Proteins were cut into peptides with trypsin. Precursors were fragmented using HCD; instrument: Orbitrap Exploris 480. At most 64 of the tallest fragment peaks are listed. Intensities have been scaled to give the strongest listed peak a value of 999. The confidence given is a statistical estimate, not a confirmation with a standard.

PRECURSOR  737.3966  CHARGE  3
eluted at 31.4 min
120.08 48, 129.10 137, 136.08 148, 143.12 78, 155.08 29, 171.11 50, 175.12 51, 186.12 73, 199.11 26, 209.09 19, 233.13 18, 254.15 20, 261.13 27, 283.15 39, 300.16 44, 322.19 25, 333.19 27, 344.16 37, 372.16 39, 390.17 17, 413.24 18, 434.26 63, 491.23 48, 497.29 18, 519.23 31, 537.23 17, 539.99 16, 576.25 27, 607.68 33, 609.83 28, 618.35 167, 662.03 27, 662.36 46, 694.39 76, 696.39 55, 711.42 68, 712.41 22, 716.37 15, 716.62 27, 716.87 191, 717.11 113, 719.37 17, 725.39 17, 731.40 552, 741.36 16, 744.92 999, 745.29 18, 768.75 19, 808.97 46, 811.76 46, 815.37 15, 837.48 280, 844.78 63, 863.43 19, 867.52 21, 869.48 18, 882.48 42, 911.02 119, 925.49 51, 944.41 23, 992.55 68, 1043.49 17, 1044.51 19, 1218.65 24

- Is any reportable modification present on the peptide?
  No reportable modification.

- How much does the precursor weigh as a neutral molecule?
  That works out to 2209.168 Da: (m/z − 1.00728) × 3.

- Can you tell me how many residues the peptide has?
  The peptide has 20 residues.

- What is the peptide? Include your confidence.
  EPYFGKPGVPGVDRPPTQLR
Chance of being right: 0.99

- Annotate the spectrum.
  744.92 is y14++ | 731.40 is p-H2O+++ | 837.48 is y16++ | 618.35 is y11++ | 136.08 is immonium Y | 911.02 is y17++ | 694.39 is y6-NH3 | 186.12 is internal GK | 992.55 is y18++ | 711.42 is y6 | 434.26 is y7++ | 696.39 is y13++ | 175.12 is y1 | 120.08 is immonium F | 808.97 is y15++ | 662.36 is y18+++ iso1 | 372.16 is b3-H2O | 607.68 is y17+++ | 519.23 is b4-H2O | 155.08 is internal PG | 609.83 is y11-NH3++ | 333.19 is internal FGK | 261.13 is internal PY | 576.25 is b5-H2O | 662.03 is y18+++ | 199.11 is a2 | 1218.65 is y11-NH3 | 867.52 is y7 | 254.15 is internal PGV | 209.09 is b2-H2O | 233.13 is internal PY-CO | 537.23 is b4 | 390.17 is b3